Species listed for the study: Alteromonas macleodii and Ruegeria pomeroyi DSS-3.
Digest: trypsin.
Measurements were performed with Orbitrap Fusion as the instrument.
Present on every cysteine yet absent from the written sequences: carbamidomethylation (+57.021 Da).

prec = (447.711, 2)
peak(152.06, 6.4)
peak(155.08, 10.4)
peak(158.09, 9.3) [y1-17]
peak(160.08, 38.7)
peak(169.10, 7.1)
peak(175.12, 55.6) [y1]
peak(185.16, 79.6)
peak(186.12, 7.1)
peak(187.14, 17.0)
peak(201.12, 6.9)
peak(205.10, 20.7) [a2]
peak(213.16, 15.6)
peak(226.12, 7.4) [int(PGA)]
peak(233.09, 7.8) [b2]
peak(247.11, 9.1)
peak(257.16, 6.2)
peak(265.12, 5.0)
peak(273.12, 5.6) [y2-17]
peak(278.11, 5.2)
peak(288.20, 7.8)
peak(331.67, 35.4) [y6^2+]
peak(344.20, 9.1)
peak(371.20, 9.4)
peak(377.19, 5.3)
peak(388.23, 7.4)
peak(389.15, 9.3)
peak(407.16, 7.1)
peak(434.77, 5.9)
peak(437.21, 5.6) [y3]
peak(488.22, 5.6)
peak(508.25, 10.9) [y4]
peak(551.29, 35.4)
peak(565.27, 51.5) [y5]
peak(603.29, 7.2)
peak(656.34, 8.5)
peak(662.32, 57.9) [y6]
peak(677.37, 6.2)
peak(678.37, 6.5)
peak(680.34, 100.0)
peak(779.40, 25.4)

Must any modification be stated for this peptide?
The answer is no.

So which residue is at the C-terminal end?
Arginine, R.

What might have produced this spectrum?
MTPGAFDR
Confidence: confident
Probable co-eluting peptide: LVEYNVR (2+), giving b2 = 213.16, y3 = 388.23, y4 = 551.29, y5 = 680.34, y6 = 779.40